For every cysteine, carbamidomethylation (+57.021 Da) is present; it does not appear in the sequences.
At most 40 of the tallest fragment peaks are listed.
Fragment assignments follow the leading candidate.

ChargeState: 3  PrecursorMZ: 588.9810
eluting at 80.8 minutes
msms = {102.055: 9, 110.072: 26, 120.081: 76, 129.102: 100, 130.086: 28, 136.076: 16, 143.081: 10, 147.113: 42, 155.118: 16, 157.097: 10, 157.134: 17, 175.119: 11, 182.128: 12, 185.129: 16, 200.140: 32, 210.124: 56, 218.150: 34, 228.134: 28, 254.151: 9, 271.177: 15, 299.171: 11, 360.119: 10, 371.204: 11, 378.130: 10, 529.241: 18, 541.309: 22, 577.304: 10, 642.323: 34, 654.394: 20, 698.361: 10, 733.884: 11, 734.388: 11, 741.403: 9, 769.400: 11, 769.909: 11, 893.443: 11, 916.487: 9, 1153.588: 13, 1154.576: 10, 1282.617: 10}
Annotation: y1 147.11; y2 218.15; y7 893.44; y9 1153.59; y9++ 577.30; y11++ 698.36; y12++ 733.88; y13++ 769.40; b1 157.10; b2 228.13; b3 299.17; y1-NH3 130.09; b2-H2O 210.12; b7-H2O 741.40; b7-H2O++ 371.20; a1 129.10; a2 200.14; a3 271.18; internal AA 143.08; internal AL-CO 157.13; internal AL 185.13; imm(E) 102.06; imm(F) 120.08; y12++ isotope 734.39; y13++ isotope 769.91
Plausible peptides:
* (+27.99)-KAAALEFLNRFEEAK (high)
* K(+27.99)AAALEFLNRFEEAK (very low)
Localization is not certain.
Formula: C80H125N21O24; Theoretical neutral mass: 1763.9206 Da; Cleavages seen: 8 of 14; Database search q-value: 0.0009; Protein: Stress-induced-phosphoprotein 1 (STIP1, P31948); Taxon: Homo sapiens; Order not fixed by the main ion series: L5-E6, F7-L8, N9-E13

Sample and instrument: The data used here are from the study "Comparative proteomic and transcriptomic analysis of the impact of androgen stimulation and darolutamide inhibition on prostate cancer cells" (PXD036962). The sample was prepared from Homo sapiens. Recorded for this sample: strain: VCaP; material: prostate cancer cell line. The digesting enzyme was trypsin. For these measurements the instrument was Q Exactive Plus and fragmentation was done by HCD.